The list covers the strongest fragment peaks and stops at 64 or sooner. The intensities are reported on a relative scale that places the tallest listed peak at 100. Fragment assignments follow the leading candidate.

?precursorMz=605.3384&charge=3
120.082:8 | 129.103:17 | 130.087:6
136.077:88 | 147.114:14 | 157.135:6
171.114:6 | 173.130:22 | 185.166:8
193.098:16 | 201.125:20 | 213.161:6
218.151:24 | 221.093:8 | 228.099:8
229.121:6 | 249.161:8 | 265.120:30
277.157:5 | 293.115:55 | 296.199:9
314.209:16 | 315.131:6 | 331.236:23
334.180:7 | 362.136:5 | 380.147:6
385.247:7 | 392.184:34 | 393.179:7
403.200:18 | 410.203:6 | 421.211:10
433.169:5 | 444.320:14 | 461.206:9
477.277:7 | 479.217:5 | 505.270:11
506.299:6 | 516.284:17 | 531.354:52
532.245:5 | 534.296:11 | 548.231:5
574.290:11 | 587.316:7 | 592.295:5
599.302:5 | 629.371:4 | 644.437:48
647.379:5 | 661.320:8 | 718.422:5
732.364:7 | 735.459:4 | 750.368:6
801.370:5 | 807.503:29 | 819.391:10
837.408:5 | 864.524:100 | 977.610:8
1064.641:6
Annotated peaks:
147.114,y1 +K
218.151,y2 +A
331.236,y3 +L
444.320,y4 +L
531.354,y5 +S
644.437,y6 +I
807.503,y7 +Y
864.524,y8 +G
977.610,y9 +I
1064.641,y10 +S
293.115,b2 +YE
392.184,b3 +V
505.270,b4 +L
750.368,b7 +SSA
837.408,b8 +S
129.103,y1-18
130.087,y1-17
201.125,y2-17
314.209,y3-17
574.290,b5-18
661.320,b6-18
732.364,b7-18
819.391,b8-18
265.120,a2
477.277,a4
171.114,int. IG
185.166,int. VL-28
193.098,int. GY-28
213.161,int. VL
221.093,int. GY
229.121,int. EV
249.161,int. YI-28
277.157,int. YI
334.180,int. IGY
385.247,int. SLLA
421.211,int. SIGY
136.077,imm(Y)
Proposed peptides:
1) YEVLSSASIGYISLLAK | very strong
Chemical formula: C84H136N18O26
Calculated mass: 1812.9873 Da
Error: +3.3 ppm
Matched intensity: 78%
Bond coverage: 13 of 16
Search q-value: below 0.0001
Neutral mass: 1812.993 Da
Residues the ladder does not order: Y1-E2, S5-A7

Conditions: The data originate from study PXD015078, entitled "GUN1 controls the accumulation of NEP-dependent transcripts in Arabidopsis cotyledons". The sample comes from Arabidopsis thaliana. The sample: strain: Col-0; genotype: wild type; material: seedlings (cotyledons); treatment: lincomycin; time: 6 days after sowing; extract: soluble protein fraction. Enzyme used for proteolysis: trypsin. Tandem mass spectra were obtained on Q Exactive.